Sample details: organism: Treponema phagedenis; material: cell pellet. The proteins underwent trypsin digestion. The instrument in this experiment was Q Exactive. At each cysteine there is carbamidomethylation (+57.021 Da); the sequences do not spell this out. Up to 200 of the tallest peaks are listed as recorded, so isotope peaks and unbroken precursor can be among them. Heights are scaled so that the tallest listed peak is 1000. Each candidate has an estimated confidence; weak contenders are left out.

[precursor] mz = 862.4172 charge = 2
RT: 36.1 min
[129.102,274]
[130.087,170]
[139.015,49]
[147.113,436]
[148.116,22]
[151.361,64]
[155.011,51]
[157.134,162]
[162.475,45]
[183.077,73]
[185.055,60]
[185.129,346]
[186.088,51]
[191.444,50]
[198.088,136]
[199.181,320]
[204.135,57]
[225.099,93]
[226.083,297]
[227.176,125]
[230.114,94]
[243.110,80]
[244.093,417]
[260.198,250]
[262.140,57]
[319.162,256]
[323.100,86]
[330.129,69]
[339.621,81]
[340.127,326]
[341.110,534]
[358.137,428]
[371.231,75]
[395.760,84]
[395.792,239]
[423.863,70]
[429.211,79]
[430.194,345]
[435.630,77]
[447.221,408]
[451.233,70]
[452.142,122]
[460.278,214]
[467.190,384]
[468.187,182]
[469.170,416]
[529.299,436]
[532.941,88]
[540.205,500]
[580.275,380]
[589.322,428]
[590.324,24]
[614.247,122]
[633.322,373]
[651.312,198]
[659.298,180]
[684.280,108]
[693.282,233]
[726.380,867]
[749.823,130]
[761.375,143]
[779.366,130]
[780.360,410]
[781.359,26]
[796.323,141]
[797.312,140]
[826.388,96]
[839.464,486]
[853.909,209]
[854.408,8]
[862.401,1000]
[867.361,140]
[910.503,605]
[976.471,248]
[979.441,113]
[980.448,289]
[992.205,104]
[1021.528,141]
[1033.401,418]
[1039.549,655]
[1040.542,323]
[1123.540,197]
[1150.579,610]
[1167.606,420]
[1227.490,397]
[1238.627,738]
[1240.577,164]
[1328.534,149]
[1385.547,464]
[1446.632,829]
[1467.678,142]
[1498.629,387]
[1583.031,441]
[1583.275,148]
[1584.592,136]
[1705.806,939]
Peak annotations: 147.113 (y1 +K), 260.198 (y2 +I), 460.278 (y4 +AE), 589.322 (y5 +E), 726.380 (y6 +H), 839.464 (y7 +L), 910.503 (y8 +A), 1039.549 (y9 +E), 1167.606 (y10 +Q), 243.110 (b2 +QN), 358.137 (b3 +D), 129.102 (y1-H2O), 130.087 (y1-NH3), 371.231 (y3-H2O), 1021.528 (y9-H2O), 1150.579 (y10-NH3), 225.099 (b2-H2O), 226.083 (b2-NH3), 340.127 (b3-H2O), 341.110 (b3-NH3), 468.187 (b4-H2O), 469.170 (b4-NH3), 540.205 (b5-NH3), 796.323 (b7-H2O), 797.312 (b7-NH3), 867.361 (b8-H2O), 980.448 (b9-H2O), 659.298 (b12-H2O^2+), 1446.632 (b13-H2O), 780.360 (b14-H2O^2+), 853.909 (p-NH3^2+), 157.134 (int. AL-CO), 185.129 (int. AL), 244.093 (int. DQ), 330.129 (int. EAE), 451.233 (int. EALH), 467.190 (int. HEAE), 148.116 (y1 13C), 590.324 (y5 13C), 854.408 (p-NH3^2+ 13C)
Top hit: QNDQAQEALHEAEIK - firm, 99%
Modified residues: none
Formula: C71H114N22O28
Calculated mass: 1722.8173 Da
Bond coverage: 11 of 14
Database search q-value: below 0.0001
Protein: Flagellar assembly protein FliH (fliH, A0A0B7GVY6)
Protein positions: 93-107
Order not shown by the fragments: Q1-N2, Q4-A5, A12-E13